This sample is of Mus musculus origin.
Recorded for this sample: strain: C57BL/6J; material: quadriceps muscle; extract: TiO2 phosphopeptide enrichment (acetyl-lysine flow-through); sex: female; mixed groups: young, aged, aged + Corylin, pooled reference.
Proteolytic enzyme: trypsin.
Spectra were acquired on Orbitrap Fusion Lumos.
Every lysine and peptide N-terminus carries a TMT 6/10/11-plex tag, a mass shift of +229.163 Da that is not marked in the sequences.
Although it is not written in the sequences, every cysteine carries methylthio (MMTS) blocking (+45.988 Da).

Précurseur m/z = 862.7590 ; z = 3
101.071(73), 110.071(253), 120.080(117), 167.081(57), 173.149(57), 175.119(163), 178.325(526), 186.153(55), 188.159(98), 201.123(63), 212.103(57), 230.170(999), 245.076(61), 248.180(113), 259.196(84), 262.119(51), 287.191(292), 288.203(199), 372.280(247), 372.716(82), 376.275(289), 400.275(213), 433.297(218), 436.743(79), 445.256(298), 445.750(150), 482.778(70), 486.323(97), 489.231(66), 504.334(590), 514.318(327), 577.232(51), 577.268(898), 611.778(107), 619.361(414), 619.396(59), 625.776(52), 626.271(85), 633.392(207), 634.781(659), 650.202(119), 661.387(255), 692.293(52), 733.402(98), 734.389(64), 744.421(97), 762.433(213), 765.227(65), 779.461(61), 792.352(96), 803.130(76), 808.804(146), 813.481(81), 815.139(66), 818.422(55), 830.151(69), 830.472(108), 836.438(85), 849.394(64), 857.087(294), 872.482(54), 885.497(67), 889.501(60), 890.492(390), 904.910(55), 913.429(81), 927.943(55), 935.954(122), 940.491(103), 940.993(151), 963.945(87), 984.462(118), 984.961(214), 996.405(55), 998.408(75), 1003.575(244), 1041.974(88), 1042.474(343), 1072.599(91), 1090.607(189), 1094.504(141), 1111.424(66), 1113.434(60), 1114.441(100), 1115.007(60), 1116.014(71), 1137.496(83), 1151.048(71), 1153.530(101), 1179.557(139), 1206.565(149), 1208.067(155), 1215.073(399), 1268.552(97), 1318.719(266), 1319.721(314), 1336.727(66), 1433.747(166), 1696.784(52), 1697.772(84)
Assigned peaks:
m/z 376.275: y1+
m/z 433.297: y2+
m/z 504.334: y3+
m/z 619.361: y4+
m/z 733.402: y5+
m/z 889.501: y6+
m/z 445.256: y6++
m/z 1153.530: y8+
m/z 577.268: y8++
m/z 1268.552: y9+
m/z 634.781: y9++
m/z 692.293: y10++
m/z 792.352: y12++
m/z 1696.784: y13+
m/z 287.191: b1+
m/z 400.275: b2+
m/z 514.318: b3+
m/z 661.387: b4+
m/z 762.433: b5+
m/z 890.492: b6+
m/z 1003.575: b7+
m/z 1090.607: b8+
m/z 1318.719: b10+
m/z 1433.747: b11+
m/z 1697.772: b13+
m/z 984.462: b15++
m/z 1041.974: b16++
m/z 436.743: y6-NH3++
m/z 625.776: y9-H2O++
m/z 626.271: y9-NH3++
m/z 744.421: b5-H2O+
m/z 872.482: b6-H2O+
m/z 1072.599: b8-H2O+
m/z 259.196: a1+
m/z 372.280: a2+
m/z 486.323: a3+
m/z 633.392: a4+
m/z 857.087: precursor-NH3+++
m/z 201.123: int(LS)
m/z 262.119: int(NF)
m/z 101.071: Imm-Q
m/z 120.080: Imm-F
m/z 230.170: whole tag
m/z 984.961: b15++ iso1
m/z 1319.721: b10+ iso1
Leading candidate: GINFTQLSIDN[+0.9840]CDRNDAGK
Confidence: secure, 99%
Modified residues: deamidation on N11
Precursor error: -2.6 ppm
Backbone bonds with an ion: 17 of 18
Protein match: Titin (Ttn, A2ASS6)
Protein positions: 25863-25881
Species: Mus musculus
Observed mass: 2585.255 Da